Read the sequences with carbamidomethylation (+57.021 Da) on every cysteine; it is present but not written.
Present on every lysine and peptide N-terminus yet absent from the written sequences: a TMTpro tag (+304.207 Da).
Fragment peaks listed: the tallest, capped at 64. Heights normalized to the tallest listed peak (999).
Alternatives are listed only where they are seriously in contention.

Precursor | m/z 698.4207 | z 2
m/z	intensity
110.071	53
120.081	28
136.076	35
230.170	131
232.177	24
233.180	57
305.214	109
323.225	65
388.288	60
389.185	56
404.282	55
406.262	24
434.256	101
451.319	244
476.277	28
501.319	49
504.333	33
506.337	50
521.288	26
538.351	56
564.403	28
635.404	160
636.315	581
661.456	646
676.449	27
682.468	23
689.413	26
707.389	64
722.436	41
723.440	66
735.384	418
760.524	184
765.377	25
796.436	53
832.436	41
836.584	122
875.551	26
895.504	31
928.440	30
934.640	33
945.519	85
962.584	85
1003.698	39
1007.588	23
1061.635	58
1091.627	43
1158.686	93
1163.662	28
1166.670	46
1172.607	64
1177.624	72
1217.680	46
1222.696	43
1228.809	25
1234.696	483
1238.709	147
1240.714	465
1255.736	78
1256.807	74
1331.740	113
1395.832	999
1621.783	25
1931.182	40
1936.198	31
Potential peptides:
1. ESDVPLK [confident, 99%]
Modifications: only the fixed ones
Elemental formula: C50[13C]14H108N10[15N]4O19
Calculated mass: 1394.8266 Da
Precursor mass error: +0.2 ppm
Bond coverage: 6 of 6
From protein: Myeloid-derived growth factor (Mydgf, A0A8I5ZTQ0)
Protein positions: 124-130
Peak identities: 305.214 = cleaved tag, 406.262 = a1, 434.256 = b1, 451.319 = y1, 521.288 = b2, 564.403 = y2, 636.315 = b3, 661.456 = y3, 689.413 = prec-18^2, 707.389 = a4, 735.384 = b4, 760.524 = y4, 832.436 = b5, 875.551 = y5, 945.519 = b6, 962.584 = y6, 1395.832 = prec

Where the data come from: Taxon: Rattus norvegicus. Recorded for this sample: material: hippocampus; time: young adult (8 weeks old at start); tmt mix: ethanol gavage and water gavage rats; fraction: 20. Protein cleavage by trypsin. Tandem mass spectra were obtained on Q Exactive HF.